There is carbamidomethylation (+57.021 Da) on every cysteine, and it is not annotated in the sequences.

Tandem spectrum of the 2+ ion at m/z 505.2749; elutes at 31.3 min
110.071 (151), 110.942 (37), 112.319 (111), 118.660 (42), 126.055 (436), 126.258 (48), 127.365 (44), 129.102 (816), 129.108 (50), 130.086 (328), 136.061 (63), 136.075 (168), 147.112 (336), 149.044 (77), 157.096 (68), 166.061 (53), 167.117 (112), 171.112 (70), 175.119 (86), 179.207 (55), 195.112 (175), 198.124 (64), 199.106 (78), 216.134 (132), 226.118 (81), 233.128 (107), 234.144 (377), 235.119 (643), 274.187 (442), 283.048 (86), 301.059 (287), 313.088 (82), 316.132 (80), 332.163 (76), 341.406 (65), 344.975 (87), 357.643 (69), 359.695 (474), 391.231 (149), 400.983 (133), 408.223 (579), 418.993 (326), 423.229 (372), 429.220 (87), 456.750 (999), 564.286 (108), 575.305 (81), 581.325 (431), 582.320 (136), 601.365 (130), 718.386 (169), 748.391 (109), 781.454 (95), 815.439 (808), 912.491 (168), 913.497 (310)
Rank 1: PPPHFSISK
Estimated confidence: very strong
Modifications: none
Chemical formula: C48H72N12O12
Monoisotopic mass: 1008.5393 Da
Error: -4.0 ppm
Backbone bonds with an ion: 7 of 8
Assignments: y1 at 147.112 | y2 at 234.144 | y5 at 581.325 | y6 at 718.386 | y6^2 at 359.695 | y7 at 815.439 | y7^2 at 408.223 | y8 at 912.491 | y8^2 at 456.750 | b2 at 195.112 | b4 at 429.220 | b6^2 at 332.163 | y1-H2O at 129.102 | y1-NH3 at 130.086 | y2-H2O at 216.134 | a2 at 167.117 | PH internal at 235.119 | imm H at 110.071

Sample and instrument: In terms of species, the sample is from Homo sapiens. Fragmentation type: HCD.